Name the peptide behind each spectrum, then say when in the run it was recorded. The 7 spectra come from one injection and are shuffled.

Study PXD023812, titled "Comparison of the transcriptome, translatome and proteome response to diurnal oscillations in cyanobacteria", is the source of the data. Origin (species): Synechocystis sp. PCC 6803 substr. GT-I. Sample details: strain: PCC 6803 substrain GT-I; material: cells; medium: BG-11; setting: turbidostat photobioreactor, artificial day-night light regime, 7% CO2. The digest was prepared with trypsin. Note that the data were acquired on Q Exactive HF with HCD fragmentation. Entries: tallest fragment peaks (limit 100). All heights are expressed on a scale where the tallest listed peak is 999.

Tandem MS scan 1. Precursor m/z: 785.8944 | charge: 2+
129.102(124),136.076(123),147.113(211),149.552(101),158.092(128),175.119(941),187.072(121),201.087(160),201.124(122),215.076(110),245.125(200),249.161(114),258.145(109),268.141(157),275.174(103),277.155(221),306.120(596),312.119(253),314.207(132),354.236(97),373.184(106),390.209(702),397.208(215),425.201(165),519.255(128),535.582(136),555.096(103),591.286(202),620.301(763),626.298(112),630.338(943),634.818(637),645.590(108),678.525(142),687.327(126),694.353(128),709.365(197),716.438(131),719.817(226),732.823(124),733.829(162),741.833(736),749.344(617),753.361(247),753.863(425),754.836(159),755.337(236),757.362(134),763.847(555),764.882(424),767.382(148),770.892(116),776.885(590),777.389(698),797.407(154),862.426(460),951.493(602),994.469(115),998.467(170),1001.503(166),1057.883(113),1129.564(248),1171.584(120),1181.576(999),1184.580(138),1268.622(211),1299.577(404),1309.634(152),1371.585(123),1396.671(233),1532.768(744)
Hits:
  [-17.0265]-QAEIQRLETEQSR - 0.99
Ions assigned:
158.092 → y1-NH3
175.119 → y1
201.087 → internal AE
245.125 → y2-NH3
312.119 → b3
373.184 → y3-NH3
390.209 → y3
397.208 → a4
425.201 → b4
519.255 → y4
591.286 → b10(2+)
620.301 → y5
630.338 → y10(2+)
709.365 → b6
749.344 → y6
776.885 → p-H2O(2+)
777.389 → p-NH3(2+)
862.426 → y7
951.493 → b8
1001.503 → y8-NH3
1129.564 → y9-NH3
1181.576 → b10
1309.634 → b11
1396.671 → b12
RT: 34.7 min

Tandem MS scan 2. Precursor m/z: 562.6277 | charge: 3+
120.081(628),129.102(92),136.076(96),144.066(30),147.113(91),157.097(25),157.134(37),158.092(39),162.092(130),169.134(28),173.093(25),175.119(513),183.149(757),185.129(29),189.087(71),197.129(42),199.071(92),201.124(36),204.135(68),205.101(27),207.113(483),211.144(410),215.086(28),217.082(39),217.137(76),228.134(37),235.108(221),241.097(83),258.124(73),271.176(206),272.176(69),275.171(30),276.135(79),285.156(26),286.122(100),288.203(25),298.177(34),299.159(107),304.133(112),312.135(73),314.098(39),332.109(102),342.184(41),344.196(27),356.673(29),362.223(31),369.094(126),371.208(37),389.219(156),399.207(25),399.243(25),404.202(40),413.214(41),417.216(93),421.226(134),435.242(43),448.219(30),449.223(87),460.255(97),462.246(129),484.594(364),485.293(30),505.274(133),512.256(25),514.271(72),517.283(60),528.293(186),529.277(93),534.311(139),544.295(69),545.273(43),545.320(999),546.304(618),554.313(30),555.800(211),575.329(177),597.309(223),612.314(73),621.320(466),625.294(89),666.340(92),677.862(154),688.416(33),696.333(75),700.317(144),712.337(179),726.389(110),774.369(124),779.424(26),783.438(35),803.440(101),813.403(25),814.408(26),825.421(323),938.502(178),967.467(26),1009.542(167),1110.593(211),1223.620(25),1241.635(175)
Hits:
  FSPIMTAIIDHANAGK - 0.99
Ions assigned:
120.081 → immonium F
129.102 → y1-H2O
147.113 → y1
204.135 → y2
207.113 → a2
235.108 → b2
275.171 → y3
286.122 → internal MTA-H2O
298.177 → internal SPI
299.159 → y6(2+)
304.133 → internal MTA
342.184 → internal PIM
356.673 → y7(2+)
389.219 → y4
413.214 → y8(2+)
417.216 → internal IMTA
460.255 → y5
484.594 → y14(3+)
505.274 → y10(2+)
514.271 → internal PIMTA
555.800 → y11(2+)
597.309 → y6
612.314 → y12-H2O(2+)
621.320 → y12(2+)
677.862 → y13(2+)
712.337 → y7
726.389 → y14(2+)
825.421 → y8
938.502 → y9
1009.542 → y10
1110.593 → y11
1223.620 → y12-H2O
1241.635 → y12
RT: 49.0 min

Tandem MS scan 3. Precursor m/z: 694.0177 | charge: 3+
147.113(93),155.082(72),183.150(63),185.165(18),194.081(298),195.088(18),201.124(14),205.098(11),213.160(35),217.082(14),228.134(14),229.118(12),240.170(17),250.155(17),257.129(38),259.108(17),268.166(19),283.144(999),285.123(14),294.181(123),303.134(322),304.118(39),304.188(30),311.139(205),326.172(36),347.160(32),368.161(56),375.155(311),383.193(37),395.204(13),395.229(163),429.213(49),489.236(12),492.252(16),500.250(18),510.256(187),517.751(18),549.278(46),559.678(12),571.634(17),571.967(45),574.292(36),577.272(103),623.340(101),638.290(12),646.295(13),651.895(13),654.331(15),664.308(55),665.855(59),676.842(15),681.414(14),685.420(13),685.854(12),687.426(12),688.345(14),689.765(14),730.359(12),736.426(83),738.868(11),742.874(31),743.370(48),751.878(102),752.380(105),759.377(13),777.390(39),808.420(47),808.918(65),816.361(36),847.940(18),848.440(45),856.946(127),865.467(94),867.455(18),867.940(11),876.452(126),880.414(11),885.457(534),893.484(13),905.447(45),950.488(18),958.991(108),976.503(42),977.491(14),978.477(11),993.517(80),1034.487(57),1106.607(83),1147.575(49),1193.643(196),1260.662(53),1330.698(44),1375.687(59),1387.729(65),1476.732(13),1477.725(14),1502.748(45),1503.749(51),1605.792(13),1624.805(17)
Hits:
  YFGPIDGHSLQELIDTFK - 0.99
Ions assigned:
147.113 → y1
155.082 → internal GP
195.088 → internal GH
201.124 → internal SL
205.098 → internal FG
217.082 → internal DT
229.118 → internal ID
268.166 → internal GPI
283.144 → a2
294.181 → y2
311.139 → b2
326.172 → internal PID
368.161 → b3
383.193 → internal GPID
395.204 → internal GHSL
395.229 → y3
510.256 → y4
571.634 → y15(3+)
623.340 → y5
664.308 → b12-NH3(2+)
665.855 → y11(2+)
685.854 → y12-NH3(2+)
688.345 → p-NH3(3+)
736.426 → y6
742.874 → y13-H2O(2+)
743.370 → y13-NH3(2+)
751.878 → y13(2+)
752.380 → y13(2+) 13C
777.390 → b14-NH3(2+)
808.420 → y14(2+)
808.918 → y14(2+) 13C
847.940 → y15-H2O(2+)
848.440 → y7-NH3
856.946 → y15(2+)
865.467 → y7
876.452 → y16-H2O(2+)
885.457 → y16(2+)
958.991 → y17(2+)
976.503 → y8-NH3
993.517 → y8
1106.607 → y9
1193.643 → y10
1330.698 → y11
1387.729 → y12
1502.748 → y13
1503.749 → y13 13C
RT: 66.9 min

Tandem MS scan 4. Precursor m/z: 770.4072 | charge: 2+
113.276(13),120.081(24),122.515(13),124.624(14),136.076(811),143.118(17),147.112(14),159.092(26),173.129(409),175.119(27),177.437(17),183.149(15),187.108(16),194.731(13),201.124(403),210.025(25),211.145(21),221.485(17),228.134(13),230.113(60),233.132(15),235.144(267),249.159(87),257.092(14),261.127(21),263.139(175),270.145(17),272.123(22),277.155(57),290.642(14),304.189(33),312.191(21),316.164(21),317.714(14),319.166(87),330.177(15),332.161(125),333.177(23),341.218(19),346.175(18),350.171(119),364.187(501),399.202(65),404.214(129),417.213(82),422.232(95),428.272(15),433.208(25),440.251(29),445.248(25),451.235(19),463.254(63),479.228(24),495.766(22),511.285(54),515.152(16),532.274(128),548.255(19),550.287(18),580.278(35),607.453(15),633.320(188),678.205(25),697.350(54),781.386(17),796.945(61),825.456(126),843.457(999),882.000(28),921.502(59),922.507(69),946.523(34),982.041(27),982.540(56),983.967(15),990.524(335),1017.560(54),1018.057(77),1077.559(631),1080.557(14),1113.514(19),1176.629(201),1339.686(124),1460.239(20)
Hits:
  SIYVSFPITQAGEK - 0.99
Ions assigned:
120.081 → immonium F
136.076 → immonium Y
147.112 → y1
173.129 → a2
183.149 → internal PI-CO
187.108 → internal VS
201.124 → b2
211.145 → internal PI
230.113 → internal TQ
235.144 → internal YV-CO
249.159 → internal IY-CO
263.139 → internal YV
277.155 → internal IY
312.191 → internal PIT
332.161 → internal SFP
333.177 → y3
346.175 → b3-H2O
350.171 → internal YVS
364.187 → b3
404.214 → y4
422.232 → y8(2+)
440.251 → internal PITQ
445.248 → b4-H2O
463.254 → b4
495.766 → y9(2+)
511.285 → internal PITQA
532.274 → y5
550.287 → b5
633.320 → y6
697.350 → b6
843.457 → y8
990.524 → y9
1077.559 → y10
1176.629 → y11
1339.686 → y12
RT: 49.1 min

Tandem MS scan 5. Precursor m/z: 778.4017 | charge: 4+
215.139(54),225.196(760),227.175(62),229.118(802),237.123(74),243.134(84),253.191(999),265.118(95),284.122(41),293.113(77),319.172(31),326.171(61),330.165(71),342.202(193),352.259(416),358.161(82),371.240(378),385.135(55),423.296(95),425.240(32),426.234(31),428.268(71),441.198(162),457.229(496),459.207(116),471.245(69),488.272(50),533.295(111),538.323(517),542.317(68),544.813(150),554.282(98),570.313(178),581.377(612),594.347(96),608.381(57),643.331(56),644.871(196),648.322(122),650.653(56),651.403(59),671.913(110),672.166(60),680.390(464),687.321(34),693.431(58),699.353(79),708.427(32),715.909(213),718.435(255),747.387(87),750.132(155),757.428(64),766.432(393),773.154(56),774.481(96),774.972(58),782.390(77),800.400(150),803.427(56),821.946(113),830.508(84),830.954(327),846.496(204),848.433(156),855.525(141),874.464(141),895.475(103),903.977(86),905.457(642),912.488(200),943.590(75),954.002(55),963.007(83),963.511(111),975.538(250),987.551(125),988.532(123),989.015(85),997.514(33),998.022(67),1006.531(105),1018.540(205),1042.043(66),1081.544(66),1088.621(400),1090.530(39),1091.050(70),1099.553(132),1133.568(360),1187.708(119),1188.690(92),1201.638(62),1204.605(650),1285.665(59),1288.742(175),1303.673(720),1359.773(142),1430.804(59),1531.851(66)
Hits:
  DLLDIETIDASTYETAATVLEQHPIPVR - 0.99
Ions assigned:
215.139 → internal TI
227.175 → internal LL
229.118 → b2
237.123 → internal TY-CO
243.134 → internal IE
265.118 → internal TY
293.113 → internal YE
330.165 → internal TID
342.202 → b3
358.161 → internal DIE
371.240 → y3
457.229 → b4
459.207 → internal DIET
471.245 → internal LDIE
488.272 → y8(2+)
542.317 → a5
544.813 → y9(2+)
570.313 → b5
581.377 → y5
594.347 → y10(2+)
644.871 → y11(2+)
680.390 → y12(2+)
699.353 → b6
715.909 → y13(2+)
718.435 → y6
757.428 → y14-H2O(2+)
766.432 → y14(2+)
782.390 → b7-H2O
800.400 → b7
821.946 → y15-H2O(2+)
830.954 → y15(2+)
846.496 → y7
895.475 → b8-H2O
903.977 → y16-NH3(2+)
912.488 → y16(2+)
954.002 → y17-H2O(2+)
963.007 → y17(2+)
963.511 → y17(2+) 13C
975.538 → y8
997.514 → y18-H2O(2+)
998.022 → y18-NH3(2+)
1006.531 → y18(2+)
1042.043 → y19(2+)
1081.544 → b10-H2O
1088.621 → y9
1091.050 → y20-NH3(2+)
1099.553 → b10
1288.742 → y11
1359.773 → y12
1430.804 → y13
1531.851 → y14
RT: 71.5 min

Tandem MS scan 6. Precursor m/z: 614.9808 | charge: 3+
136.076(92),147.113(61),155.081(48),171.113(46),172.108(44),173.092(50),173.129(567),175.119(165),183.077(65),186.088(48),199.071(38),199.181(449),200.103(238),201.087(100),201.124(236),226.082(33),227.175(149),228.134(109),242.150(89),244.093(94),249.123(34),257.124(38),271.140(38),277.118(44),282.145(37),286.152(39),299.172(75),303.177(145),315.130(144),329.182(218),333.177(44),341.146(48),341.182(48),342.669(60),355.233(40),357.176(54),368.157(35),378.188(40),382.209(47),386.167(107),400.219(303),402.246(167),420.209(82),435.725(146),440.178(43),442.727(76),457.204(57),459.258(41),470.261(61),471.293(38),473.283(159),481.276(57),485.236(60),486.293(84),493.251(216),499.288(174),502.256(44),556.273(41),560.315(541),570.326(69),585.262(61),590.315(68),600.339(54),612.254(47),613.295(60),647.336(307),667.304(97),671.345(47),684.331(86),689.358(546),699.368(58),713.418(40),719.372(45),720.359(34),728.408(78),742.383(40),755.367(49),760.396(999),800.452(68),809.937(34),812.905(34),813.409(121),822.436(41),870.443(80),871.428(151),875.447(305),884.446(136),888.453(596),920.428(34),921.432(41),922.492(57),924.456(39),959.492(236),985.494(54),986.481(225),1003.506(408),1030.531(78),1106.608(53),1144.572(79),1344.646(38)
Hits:
  SIQAVAENAAQAESAVQR - 0.99
Ions assigned:
171.113 → internal AV
172.108 → internal QA-CO
173.092 → internal AE-CO
173.129 → a2
175.119 → y1
183.077 → internal AE-H2O
186.088 → internal NA
200.103 → internal QA
201.087 → internal AE
201.124 → b2
226.082 → internal EN-H2O
228.134 → internal VQ
242.150 → internal IQ
244.093 → internal EN
257.124 → internal NAA
271.140 → internal AAQ
286.152 → y2-NH3
299.172 → internal QAV
303.177 → y2
315.130 → internal AEN
329.182 → b3
382.209 → b4-H2O
386.167 → internal AENA
400.219 → b4
402.246 → y3
435.725 → y8-H2O(2+)
471.293 → a5
473.283 → y4
481.276 → b5-H2O
499.288 → b5
560.315 → y5
570.326 → b6
671.345 → y6-H2O
689.358 → y6
699.368 → b7
742.383 → y7-H2O
760.396 → y7
812.905 → y16-H2O(2+)
813.409 → b8
870.443 → y8-H2O
871.428 → y8-NH3
884.446 → b9
888.453 → y8
959.492 → y9
1030.531 → y10
1144.572 → y11
1344.646 → y13
RT: 39.0 min

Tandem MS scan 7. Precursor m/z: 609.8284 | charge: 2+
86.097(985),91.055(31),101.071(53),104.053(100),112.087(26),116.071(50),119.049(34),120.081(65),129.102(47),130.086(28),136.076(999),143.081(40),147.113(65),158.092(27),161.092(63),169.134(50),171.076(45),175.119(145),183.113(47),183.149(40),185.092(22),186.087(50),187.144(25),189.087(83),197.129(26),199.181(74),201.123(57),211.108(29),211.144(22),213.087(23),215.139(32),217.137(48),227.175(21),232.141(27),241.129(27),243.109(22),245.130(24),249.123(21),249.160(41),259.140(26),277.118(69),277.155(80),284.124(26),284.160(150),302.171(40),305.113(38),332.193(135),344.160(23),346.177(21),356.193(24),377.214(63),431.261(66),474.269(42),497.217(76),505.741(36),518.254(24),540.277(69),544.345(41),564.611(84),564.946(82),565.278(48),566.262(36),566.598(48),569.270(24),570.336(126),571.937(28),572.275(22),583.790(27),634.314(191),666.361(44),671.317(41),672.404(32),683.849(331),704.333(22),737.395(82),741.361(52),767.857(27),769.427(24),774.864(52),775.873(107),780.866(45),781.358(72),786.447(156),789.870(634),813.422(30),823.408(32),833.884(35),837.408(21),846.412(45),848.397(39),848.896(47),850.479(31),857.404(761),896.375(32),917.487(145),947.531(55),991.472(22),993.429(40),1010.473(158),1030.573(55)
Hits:
  STLMNQLVGQK - 0.99
Ions assigned:
86.097 → immonium L/I
101.071 → immonium Q
104.053 → immonium M
129.102 → y1-H2O
130.086 → y1-NH3
147.113 → y1
161.092 → a2
171.076 → b2-H2O
189.087 → b2
284.160 → b3-H2O
302.171 → b3
332.193 → y3
346.177 → internal TLM
356.193 → internal NQL
431.261 → y4
544.345 → y5
672.404 → y6
769.427 → y7-NH3
786.447 → y7
917.487 → y8
1030.573 → y9
RT: 39.1 min